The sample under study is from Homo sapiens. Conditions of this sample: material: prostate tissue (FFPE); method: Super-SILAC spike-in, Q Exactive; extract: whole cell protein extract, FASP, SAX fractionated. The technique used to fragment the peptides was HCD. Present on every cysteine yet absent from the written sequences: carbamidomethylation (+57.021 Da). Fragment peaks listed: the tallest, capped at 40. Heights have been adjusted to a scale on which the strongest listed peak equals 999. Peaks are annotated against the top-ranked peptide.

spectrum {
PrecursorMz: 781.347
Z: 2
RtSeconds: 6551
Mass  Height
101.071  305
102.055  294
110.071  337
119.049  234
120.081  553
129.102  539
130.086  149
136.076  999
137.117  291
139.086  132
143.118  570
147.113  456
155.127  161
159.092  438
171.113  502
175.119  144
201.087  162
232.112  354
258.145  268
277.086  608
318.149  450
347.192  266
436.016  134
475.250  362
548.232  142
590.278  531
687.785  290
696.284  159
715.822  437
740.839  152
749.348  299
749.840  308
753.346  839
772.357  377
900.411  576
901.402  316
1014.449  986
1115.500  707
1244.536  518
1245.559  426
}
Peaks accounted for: y(1) = 147.113, y(3) = 347.192, y(4) = 475.250, y(5) = 590.278, y(6) = 753.346, y(7) = 900.411, y(8) = 1014.449, y(9) = 1115.500, y(10) = 1244.536, y(11)²⁺ = 696.284, b(2) = 171.113, b(3) = 318.149, b(5) = 548.232, y(1)-H2O = 129.102, y(1)-NH3 = 130.086, y(2)-H2O = 258.145, y(11)-NH3²⁺ = 687.785, a(2) = 143.118, prec-CH4SO²⁺ = 749.348, int(AE) = 201.087, int(M[Oxidation]E) = 277.086, Imm-Q = 101.071, Imm-E = 102.055, Imm-F = 120.081, Imm-Y = 136.076
Candidate sequences:
- GLM[Oxidation]ETNFYDQAEK (0.99)
Theoretical neutral mass: 1560.6766 Da
Intensity explained: 73%
Backbone bonds with an ion: 10 of 12
Protein match: Tetratricopeptide repeat protein 38 (TTC38, Q5R3I4)
Residues: 189-201
Protein's organism: Homo sapiens
Measured neutral mass: 1560.679 Da